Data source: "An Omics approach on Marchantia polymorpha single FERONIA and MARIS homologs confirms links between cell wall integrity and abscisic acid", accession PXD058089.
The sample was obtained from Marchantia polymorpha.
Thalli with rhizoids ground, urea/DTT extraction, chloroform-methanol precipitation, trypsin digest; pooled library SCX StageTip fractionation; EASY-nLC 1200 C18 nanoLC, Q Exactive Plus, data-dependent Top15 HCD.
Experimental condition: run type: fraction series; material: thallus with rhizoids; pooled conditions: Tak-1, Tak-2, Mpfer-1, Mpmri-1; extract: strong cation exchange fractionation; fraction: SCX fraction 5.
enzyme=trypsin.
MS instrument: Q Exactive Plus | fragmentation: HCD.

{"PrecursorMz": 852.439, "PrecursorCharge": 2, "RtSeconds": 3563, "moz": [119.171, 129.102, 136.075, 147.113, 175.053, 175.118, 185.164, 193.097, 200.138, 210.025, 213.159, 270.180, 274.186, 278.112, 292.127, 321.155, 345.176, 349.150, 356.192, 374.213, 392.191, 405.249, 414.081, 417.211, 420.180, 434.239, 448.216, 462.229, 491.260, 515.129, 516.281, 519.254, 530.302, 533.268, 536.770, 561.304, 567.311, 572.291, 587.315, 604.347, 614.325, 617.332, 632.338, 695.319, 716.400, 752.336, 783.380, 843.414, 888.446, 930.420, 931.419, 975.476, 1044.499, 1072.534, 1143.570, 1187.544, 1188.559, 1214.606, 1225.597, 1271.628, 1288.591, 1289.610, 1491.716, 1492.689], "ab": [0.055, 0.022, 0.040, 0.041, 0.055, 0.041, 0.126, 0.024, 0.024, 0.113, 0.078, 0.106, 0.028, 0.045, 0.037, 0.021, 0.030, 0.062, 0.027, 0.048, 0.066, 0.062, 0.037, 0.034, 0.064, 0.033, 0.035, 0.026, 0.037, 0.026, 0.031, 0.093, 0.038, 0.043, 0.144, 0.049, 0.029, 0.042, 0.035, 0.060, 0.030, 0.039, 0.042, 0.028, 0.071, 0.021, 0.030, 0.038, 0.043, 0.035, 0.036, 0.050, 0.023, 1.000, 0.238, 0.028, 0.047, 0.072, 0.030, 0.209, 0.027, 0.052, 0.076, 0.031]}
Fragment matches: 175.118 -> y1, 374.213 -> y3, 530.302 -> y5, 617.332 -> y6, 716.400 -> y7, 888.446 -> y9, 975.476 -> y10, 1072.534 -> y11, 536.770 -> y11²⁺, 1143.570 -> y12, 572.291 -> y12²⁺, 1214.606 -> y13, 1271.628 -> y14, 1491.716 -> y16, 213.159 -> b2, 270.180 -> b3, 561.304 -> b6, 632.338 -> b7, 614.325 -> b7-H2O, 185.164 -> a2, 604.347 -> a7, 278.112 -> internal-GYG, 292.127 -> internal-YGA, 349.150 -> internal-GYGA, 356.192 -> internal-GVAQ, 136.075 -> imm(Y)
Suggested sequence: VIGYGAAPSGDVSGVAQR (very high)
Modifications: none; Calculated monoisotopic mass: 1702.8638 Da